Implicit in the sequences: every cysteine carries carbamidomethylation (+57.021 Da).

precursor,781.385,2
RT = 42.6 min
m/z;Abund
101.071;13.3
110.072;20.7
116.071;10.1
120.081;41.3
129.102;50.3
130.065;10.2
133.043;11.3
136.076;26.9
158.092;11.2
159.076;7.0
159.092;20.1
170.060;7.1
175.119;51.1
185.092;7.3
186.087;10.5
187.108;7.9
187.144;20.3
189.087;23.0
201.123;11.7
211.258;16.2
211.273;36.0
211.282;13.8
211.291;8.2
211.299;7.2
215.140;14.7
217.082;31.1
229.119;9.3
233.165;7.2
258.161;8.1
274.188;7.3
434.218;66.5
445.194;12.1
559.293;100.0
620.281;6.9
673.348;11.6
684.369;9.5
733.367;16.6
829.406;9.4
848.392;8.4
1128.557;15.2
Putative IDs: {"SELDLRDLADCVR": "confident, 99%"}
Formula: C63H108N20O24S | Cleavages seen: 8 of 12 | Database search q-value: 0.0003 | Measured neutral mass: 1560.755 Da | Residues the ladder does not order: S1-E2, L3-D4, L5-R6, A9-D10
Labelled peaks: immonium C(cam) 133.043, y1-NH3 158.092, y1 175.119, a2 189.087, int(LD-CO) 201.123, b2 217.082, int(LD) 229.119, y2 274.188, y3 434.218, b4 445.194, y9²⁺ 559.293, y5 620.281, y11²⁺ 673.348, y6 733.367, b7 829.406, y7 848.392, b10 1128.557

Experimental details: The material is from Macrostomum lignano. Sample details: strain: DV1. Proteolysis was carried out with trypsin. The spectra come from Q Exactive, and fragmentation was by HCD.